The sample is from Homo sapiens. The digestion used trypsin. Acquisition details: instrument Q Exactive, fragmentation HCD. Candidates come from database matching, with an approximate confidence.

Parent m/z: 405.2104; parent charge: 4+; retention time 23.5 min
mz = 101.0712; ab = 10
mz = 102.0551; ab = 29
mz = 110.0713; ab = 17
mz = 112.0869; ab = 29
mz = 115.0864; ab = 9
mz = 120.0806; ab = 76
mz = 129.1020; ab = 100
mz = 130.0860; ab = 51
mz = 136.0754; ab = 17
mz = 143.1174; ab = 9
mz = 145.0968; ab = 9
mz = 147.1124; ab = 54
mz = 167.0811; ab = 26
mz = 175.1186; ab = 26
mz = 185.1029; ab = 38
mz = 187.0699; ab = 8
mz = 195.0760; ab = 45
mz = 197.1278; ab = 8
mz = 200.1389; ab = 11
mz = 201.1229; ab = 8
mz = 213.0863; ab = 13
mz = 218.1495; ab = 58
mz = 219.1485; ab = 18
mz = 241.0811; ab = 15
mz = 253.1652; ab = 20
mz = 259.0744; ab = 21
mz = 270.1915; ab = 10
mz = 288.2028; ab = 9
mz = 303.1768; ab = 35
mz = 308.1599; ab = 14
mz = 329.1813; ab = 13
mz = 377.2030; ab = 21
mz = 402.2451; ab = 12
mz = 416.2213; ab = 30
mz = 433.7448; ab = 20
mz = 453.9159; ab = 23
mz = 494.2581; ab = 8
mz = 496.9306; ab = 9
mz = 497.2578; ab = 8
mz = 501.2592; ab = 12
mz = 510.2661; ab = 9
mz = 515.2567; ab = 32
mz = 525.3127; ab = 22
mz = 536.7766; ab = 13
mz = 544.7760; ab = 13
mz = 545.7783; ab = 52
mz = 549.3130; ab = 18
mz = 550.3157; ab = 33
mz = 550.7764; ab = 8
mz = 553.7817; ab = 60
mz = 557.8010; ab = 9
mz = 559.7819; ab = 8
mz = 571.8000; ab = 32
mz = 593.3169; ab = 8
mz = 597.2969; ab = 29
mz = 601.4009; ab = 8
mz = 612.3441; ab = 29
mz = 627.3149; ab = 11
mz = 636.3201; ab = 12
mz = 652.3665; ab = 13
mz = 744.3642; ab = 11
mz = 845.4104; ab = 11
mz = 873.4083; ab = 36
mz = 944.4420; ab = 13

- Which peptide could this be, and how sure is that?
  {"EELRPVREDFEAK": 0.99}

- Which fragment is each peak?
  y1-H2O 129.1020, F immonium 120.0806, b9-H2O^2 553.7817, y2 218.1495, y1 147.1124, y9^2 545.7783, y1-NH3 130.0860, y10^3 416.2213, internal-PVRED 597.2969, a1 102.0551, R-NH3 immonium 112.0869, y11^3 453.9159, b2-H2O 241.0811, y3-H2O 329.1813, y9-H2O^2 536.7766, b10^2 636.3201, y2-H2O 200.1389, b10-H2O^2 627.3149, internal-PVREDF 744.3642, y12^3 496.9306, b4-H2O 510.2661, y4 494.2581, y2-NH3 201.1229

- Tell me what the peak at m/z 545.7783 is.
  The ion at m/z 545.7783 is y9^2, corresponding to the last 9 residues (PVREDFEAK), charge 2+.

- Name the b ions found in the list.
  b10.

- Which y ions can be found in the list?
  y1, y2, y4, y9, y10, y11 and y12.

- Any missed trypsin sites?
  1, on the C-terminal side of R7.